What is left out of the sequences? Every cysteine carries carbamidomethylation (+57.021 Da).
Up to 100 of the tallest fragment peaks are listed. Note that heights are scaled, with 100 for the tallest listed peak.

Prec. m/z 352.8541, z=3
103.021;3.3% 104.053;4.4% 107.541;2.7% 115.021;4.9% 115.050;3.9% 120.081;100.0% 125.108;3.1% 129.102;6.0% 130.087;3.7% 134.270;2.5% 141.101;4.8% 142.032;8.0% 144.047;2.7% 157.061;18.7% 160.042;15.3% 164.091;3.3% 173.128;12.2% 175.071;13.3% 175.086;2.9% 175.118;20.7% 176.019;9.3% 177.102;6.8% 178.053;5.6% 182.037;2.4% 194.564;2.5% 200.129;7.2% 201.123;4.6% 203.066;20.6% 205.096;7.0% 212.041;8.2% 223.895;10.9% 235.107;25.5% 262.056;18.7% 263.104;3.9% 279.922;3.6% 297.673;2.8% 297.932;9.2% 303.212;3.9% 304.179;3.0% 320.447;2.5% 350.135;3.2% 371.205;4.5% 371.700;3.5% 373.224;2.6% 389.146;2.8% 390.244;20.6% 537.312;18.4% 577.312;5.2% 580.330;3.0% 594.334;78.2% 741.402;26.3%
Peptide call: LSDFGFSKR
Match probability: 99%
Mods: none
Elemental formula: C48H73N13O14
Calculated monoisotopic mass: 1055.5400 Da
Share of listed intensity explained: 67%
Residues whose order the peaks leave open: L1-S2
Peaks accounted for: imm. F (120.081), y5+ (594.334), y6+ (741.402), FS internal (235.107), y1+ (175.118), y3+ (390.244), SD internal (203.066), y4+ (537.312), SD-CO internal (175.071), a2+ (173.128), FG internal (205.096), FG-CO internal (177.102), y5-NH3+ (577.312), b2+ (201.123), y6++ (371.205), y2+ (303.212), DF internal (263.104), SDF internal (350.135), y5++ (297.673)

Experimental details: The origin of the sample is Mus musculus. The sample: strain: C57BL/6; material: testis lysate; treatment: anti-TSSK2 immunoprecipitation; extract: co-immunoprecipitation on Protein G beads. The digestion used trypsin. The mass spectrometer used was Q Exactive HF, with HCD as the fragmentation method.